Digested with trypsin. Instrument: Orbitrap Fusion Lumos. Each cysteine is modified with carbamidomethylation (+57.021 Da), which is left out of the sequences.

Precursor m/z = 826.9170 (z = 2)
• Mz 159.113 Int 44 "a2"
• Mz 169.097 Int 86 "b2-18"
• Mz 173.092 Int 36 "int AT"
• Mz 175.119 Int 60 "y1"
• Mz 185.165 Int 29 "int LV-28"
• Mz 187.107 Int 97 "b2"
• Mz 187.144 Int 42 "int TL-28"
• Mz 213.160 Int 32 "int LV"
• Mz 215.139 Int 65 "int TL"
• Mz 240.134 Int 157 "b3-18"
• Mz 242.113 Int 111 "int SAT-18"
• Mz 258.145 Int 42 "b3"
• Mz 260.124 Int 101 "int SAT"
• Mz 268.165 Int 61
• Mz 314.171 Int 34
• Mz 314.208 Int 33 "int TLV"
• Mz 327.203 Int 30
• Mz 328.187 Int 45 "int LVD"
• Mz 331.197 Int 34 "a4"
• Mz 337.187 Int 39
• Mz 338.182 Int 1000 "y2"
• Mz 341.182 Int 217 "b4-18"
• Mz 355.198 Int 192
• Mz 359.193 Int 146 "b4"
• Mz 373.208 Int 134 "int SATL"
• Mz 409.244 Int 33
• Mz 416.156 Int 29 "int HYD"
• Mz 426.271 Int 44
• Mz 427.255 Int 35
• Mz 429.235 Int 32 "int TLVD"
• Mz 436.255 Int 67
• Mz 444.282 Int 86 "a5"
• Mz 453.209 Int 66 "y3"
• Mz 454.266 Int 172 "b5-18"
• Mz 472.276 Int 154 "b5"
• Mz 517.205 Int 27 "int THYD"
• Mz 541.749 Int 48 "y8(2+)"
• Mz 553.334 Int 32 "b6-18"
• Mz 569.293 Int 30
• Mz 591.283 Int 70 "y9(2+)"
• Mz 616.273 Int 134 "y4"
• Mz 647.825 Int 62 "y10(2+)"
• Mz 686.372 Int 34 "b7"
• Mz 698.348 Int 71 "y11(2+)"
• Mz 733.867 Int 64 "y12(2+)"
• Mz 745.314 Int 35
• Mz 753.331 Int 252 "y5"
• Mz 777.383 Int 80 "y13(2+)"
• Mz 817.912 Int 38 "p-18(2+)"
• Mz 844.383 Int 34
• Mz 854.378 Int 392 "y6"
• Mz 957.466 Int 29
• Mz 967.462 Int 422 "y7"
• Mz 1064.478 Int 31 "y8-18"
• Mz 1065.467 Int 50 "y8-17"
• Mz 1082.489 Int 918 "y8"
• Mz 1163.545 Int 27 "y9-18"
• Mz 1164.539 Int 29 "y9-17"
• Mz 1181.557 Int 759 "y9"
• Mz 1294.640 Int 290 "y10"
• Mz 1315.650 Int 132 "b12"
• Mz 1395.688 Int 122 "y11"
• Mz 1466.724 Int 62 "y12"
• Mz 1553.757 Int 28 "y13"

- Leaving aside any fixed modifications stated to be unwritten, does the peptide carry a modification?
  No, none.

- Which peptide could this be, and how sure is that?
  VSATLVDLTHYDYR
Confidence in the match: very strong
Competing matches: none in contention